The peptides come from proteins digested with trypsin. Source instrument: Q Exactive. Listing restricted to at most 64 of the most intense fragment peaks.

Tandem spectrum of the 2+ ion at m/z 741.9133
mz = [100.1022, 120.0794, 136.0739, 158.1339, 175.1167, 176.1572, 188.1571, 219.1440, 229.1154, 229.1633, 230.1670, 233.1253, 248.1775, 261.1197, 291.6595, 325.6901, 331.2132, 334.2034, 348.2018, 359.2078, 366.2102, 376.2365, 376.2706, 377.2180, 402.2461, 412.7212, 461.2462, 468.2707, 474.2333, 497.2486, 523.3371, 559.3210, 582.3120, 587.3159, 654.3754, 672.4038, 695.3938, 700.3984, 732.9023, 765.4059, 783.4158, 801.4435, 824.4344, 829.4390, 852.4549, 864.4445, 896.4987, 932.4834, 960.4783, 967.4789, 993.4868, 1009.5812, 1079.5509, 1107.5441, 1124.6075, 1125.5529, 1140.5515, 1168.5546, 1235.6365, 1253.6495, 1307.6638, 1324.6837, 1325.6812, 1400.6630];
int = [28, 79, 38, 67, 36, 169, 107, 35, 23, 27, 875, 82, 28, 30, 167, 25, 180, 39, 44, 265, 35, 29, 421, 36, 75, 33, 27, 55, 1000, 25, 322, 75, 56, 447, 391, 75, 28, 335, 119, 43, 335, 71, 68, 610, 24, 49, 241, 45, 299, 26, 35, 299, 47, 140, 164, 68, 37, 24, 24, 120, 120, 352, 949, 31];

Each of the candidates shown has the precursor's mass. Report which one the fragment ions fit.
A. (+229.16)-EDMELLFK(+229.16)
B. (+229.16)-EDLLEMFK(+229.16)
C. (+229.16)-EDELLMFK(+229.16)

B.

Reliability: very strong
Identified fragments:
376.2706	y(1)
523.3371	y(2)
654.3754	y(3)
783.4158	y(4)
896.4987	y(5)
1009.5812	y(6)
1124.6075	y(7)
359.2078	b(1)
474.2333	b(2)
587.3159	b(3)
700.3984	b(4)
829.4390	b(5)
960.4783	b(6)
1107.5441	b(7)
765.4059	y(4)-H2O
331.2132	a(1)
559.3210	a(3)
672.4038	a(4)
801.4435	a(5)
932.4834	a(6)
1079.5509	a(7)
732.9023	precursor-H2O 2+
229.1154	int(DL)
120.0794	immonium F
230.1670	intact tag